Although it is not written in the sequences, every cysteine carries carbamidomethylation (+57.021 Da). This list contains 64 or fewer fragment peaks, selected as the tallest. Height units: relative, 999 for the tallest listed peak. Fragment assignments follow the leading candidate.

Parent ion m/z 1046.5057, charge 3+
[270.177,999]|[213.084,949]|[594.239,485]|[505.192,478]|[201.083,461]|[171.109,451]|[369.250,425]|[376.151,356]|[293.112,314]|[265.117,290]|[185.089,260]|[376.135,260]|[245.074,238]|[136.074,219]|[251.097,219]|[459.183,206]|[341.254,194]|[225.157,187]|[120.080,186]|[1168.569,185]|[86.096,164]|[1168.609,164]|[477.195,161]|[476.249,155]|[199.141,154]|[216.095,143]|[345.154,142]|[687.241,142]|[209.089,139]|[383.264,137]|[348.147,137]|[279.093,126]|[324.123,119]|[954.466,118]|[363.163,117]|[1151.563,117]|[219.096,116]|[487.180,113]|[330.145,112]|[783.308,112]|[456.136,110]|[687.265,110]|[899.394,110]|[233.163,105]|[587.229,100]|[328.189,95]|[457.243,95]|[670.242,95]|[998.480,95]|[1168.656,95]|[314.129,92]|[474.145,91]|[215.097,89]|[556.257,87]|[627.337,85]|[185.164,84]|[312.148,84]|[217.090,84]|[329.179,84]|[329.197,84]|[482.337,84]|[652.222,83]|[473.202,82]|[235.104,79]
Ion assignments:
| m/z | ion |
|---|---|
| 219.096 | y_2 |
| 594.239 | y_5 |
| 270.177 | b_3 |
| 369.250 | b_4 |
| 482.337 | b_5 |
| 1168.569 | b_11 |
| 201.083 | y_2-18 |
| 1151.563 | b_11-17 |
| 341.254 | a_4 |
| 329.179 | internal SQL |
| 345.154 | internal FSQ-18 |
| 363.163 | internal FSQ |
| 376.151 | internal PDY |
| 474.145 | internal DEND |
| 476.249 | internal IFSQ |
| 505.192 | internal EPDY |
| 86.096 | immonium L/I |
| 120.080 | immonium F |
| 136.074 | immonium Y |
Putative peptide: AVVVIDENDNVIFSQLVDEITTEPDYEA
Reliability: 0.60
Alternative assignments: none close
Precursor neutral mass: 3136.495 Da

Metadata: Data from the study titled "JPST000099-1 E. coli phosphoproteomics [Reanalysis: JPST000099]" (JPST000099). The sample under study is from Escherichia coli. The sample: extract: phosphopeptide enrichment. The proteins underwent trypsin digestion. The data come from TripleTOF 5600.